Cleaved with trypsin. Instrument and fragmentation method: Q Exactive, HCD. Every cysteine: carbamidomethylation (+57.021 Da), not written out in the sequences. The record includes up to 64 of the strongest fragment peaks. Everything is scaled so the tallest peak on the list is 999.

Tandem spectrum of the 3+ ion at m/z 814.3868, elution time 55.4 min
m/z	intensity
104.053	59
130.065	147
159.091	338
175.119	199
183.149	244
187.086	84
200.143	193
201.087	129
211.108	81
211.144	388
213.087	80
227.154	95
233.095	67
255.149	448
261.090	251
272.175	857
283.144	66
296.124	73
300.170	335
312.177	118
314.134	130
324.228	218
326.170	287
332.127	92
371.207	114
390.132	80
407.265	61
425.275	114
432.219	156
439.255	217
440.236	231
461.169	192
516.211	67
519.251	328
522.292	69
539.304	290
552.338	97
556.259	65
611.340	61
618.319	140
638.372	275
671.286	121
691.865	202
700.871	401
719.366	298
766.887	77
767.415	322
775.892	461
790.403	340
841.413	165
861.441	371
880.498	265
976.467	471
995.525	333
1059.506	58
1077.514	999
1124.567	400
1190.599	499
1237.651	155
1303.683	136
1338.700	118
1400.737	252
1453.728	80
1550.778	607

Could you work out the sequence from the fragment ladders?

The neutral mass of the precursor (m/z 814.3868, 3+) is 2440.139 Da.

Here is the y series, read from the C-terminus and starting from water plus a proton (19.018):
y1 175.119: +156.101 = R
y2 312.177: +137.058 = H
y3 440.236: +128.059 = Q
y4 539.304: +99.068 = V
y5 638.372: +99.068 = V
y6 767.415: +129.043 = E
y7 880.498: +113.083 = L/I
y8 995.525: +115.027 = D
y9 1124.567: +129.042 = E
y10 1237.651: +113.084 = L/I
y11 1338.700: +101.049 = T
y12 1453.728: +115.028 = D
y13 1550.778: +97.050 = P
From the last y ion to the whole peptide (MH+): 890.37 = a stretch that the mass alone does not identify

b ions, from the N-terminus, starting at a proton (1.007):
b2 300.170: +299.163 = a gap (could be L/I + W, in either order)
b3 371.207: +71.037 = A

Joining the ladders at b 371.207 and y 1550.778: 520.17 = a stretch that the mass alone does not identify

What the steps support is <gap 299.163>A<gap 520.17>PDTLEDLEVVQHR; they leave the rest open. Read L as L or I.

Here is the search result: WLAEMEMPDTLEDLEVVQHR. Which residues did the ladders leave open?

299.163 = WL (calculated 299.163)
520.17 = EMEM (calculated 520.166)
Calculated mass 2440.140 Da; observed 2440.139 Da.

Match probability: 99%
Peak labels: Imm-M at 104.053 | Imm-W at 159.091 | y1 at 175.119 | a2 at 272.175 | internal PDT-H2O at 296.124 | b2 at 300.170 | y2 at 312.177 | internal PDT at 314.134 | internal AEM at 332.127 | b3 at 371.207 | internal EME at 390.132 | y3 at 440.236 | internal AEME at 461.169 | y4 at 539.304 | internal PDTLE at 556.259 | y5 at 638.372 | internal PDTLED at 671.286 | y13-H2O++ at 766.887 | y6 at 767.415 | y13++ at 775.892 | y14++ at 841.413 | y7 at 880.498 | y8 at 995.525 | y9 at 1124.567 | y10 at 1237.651 | y11 at 1338.700 | y12 at 1453.728 | y13 at 1550.778